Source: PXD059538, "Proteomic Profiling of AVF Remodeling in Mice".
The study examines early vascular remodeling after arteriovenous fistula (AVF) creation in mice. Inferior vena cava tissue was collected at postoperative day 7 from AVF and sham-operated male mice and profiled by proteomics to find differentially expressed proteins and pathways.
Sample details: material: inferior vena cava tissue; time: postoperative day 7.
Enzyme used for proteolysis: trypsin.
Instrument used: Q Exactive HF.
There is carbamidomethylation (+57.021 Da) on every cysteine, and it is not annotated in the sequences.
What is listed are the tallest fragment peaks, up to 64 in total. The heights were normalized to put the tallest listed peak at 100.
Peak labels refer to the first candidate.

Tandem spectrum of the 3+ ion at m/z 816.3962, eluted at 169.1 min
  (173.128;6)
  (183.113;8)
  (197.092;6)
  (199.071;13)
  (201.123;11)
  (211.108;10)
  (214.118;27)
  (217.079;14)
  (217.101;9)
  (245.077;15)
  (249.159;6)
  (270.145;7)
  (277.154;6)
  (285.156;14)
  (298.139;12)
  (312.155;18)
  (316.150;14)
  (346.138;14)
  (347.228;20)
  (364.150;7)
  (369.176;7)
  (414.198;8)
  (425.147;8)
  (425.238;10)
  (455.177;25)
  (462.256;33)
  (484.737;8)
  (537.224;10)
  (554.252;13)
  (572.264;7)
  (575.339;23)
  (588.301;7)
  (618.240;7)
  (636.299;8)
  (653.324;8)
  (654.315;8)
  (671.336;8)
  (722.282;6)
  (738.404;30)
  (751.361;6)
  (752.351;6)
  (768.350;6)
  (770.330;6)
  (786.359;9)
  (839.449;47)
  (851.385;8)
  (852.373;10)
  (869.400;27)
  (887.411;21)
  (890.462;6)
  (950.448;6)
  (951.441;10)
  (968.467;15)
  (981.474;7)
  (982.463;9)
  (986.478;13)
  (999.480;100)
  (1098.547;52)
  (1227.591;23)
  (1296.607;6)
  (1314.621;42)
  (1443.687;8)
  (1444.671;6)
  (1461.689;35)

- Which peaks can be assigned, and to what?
  347.228,y3
462.256,y4
575.339,y5
738.404,y6
839.449,y7
999.480,y8
1098.547,y9
1227.591,y10
1314.621,y11
1461.689,y12
214.118,b2
285.156,b3
414.198,b4
572.264,b6
671.336,b7
786.359,b8
887.411,b9
986.478,b10
981.474,y8-H2O
982.463,y8-NH3
1296.607,y11-H2O
1443.687,y12-H2O
1444.671,y12-NH3
197.092,b2-NH3
554.252,b6-H2O
653.324,b7-H2O
654.315,b7-NH3
768.350,b8-H2O
869.400,b9-H2O
968.467,b10-H2O
173.128,TV-CO internal
183.113,TV-H2O internal
201.123,TV internal
249.159,YL-CO internal
277.154,YL internal
298.139,TVD-H2O internal
316.150,TVD internal
346.138,FSE-H2O internal
364.150,FSE internal
425.147,CTY internal

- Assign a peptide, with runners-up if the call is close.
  {"VNAEGTVDTVFSEVCTYLDSLK": "99%"}

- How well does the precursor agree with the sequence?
  The deviation from the calculated m/z of 816.3931 is +3.8 ppm.

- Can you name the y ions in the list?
  y3, y4, y5, y6, y7, y8, y9, y10, y11 and y12.

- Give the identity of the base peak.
  The ion at m/z 999.480 is y8, corresponding to the last 8 residues (CTYLDSLK), charge 1+.

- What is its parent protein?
  Adenylate kinase isoenzyme 1 (Ak1, Q9R0Y5), residues 173 to 194.